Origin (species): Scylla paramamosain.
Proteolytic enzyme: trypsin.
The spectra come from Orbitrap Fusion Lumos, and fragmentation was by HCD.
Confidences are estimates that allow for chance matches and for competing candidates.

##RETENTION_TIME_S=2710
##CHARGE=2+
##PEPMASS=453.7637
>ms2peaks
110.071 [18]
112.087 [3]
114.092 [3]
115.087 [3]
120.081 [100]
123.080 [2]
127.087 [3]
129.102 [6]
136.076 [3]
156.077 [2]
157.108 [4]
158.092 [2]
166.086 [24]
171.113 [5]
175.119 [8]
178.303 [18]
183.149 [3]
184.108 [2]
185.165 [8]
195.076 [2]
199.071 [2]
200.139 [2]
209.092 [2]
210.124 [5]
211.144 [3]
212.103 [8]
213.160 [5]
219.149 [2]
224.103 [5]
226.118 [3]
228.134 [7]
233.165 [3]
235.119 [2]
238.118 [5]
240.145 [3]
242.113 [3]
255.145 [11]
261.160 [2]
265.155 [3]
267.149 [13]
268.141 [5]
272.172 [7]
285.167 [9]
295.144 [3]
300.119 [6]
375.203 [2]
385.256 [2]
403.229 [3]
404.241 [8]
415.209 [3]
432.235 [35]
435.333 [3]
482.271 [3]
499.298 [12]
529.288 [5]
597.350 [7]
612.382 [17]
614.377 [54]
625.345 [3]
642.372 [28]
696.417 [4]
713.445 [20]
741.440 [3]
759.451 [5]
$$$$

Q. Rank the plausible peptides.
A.
1. RQFPLVF (95%)

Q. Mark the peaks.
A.
120.08: imm. F
614.38: a5
432.24: b3
642.37: b5
166.09: y1
713.45: a6
285.17: b2
404.24: a3
185.17: int LV-CO
213.16: int LV
268.14: b2-NH3
529.29: b4
112.09: imm. R-NH3
741.44: b6
211.14: int PL
625.35: b5-NH3
415.21: b3-NH3
265.16: y2
183.15: int PL-CO

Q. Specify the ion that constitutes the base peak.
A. m/z 120.081, ion imm. F, the immonium ion of phenylalanine.